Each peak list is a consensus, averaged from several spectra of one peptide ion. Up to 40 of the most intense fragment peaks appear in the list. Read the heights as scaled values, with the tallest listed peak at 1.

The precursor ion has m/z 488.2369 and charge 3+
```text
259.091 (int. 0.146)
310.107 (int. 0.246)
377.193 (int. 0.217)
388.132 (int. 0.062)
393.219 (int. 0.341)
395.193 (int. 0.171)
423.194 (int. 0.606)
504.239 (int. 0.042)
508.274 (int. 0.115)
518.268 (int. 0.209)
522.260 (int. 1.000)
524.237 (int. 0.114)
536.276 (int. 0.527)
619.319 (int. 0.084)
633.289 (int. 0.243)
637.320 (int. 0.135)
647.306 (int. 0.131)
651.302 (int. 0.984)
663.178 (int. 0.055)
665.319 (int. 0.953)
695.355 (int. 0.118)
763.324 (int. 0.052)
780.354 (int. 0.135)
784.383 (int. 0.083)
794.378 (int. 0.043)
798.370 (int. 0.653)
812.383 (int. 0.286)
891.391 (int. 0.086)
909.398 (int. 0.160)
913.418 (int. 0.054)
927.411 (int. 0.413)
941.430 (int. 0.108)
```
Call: HN(deam)GILEFEEFAR
Confidence in the match: confident, 99%
Molecular formula: C66H95N17O21; Monoisotopic mass: 1461.6888 Da
Fragment assignments:
int EE 259.091
y3 393.219
a4 395.193
b4 423.194
a5 508.274
b5-H2O 518.268
y4 522.260
b5 536.276
y5-H2O 633.289
a6 637.320
b6-H2O 647.306
y5 651.302
b6 665.319
y6-H2O 780.354
a7 784.383
b7-H2O 794.378
y6 798.370
b7 812.383
y7-H2O 909.398
a8 913.418
y7 927.411
b8 941.430

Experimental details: The sample was obtained from Zea mays. Frag. method: CID.